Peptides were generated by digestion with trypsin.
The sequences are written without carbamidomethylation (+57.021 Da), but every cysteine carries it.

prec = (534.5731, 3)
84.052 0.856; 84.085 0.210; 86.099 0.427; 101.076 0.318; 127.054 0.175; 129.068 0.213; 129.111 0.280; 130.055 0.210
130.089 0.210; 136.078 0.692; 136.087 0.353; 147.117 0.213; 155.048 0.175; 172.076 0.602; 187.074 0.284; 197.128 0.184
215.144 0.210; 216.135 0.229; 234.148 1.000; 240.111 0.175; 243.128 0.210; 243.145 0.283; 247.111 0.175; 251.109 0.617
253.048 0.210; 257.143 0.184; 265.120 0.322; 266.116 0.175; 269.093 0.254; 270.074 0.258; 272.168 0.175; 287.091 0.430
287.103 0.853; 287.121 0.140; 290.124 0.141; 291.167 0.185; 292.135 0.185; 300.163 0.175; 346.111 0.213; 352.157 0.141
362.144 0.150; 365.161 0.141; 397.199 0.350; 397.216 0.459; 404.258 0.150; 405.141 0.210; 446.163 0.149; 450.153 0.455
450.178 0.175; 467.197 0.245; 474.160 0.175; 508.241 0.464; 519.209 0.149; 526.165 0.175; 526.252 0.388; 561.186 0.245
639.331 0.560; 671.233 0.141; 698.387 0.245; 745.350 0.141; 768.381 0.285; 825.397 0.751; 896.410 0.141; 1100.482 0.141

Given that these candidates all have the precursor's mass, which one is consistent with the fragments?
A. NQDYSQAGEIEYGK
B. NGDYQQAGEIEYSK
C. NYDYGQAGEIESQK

NGDYQQAGEIEYSK, choice B.

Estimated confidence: almost certain, 99%
Annotated peaks: 234.148 (y2), 397.216 (y3), 526.252 (y4), 639.331 (y5), 768.381 (y6), 825.397 (y7), 287.103 (b3), 216.135 (y2-18), 508.241 (y4-18), 155.048 (b2-17), 269.093 (b3-18), 270.074 (b3-17), 561.186 (b5-17), 86.099 (imm. L/I), 136.078 (imm. Y)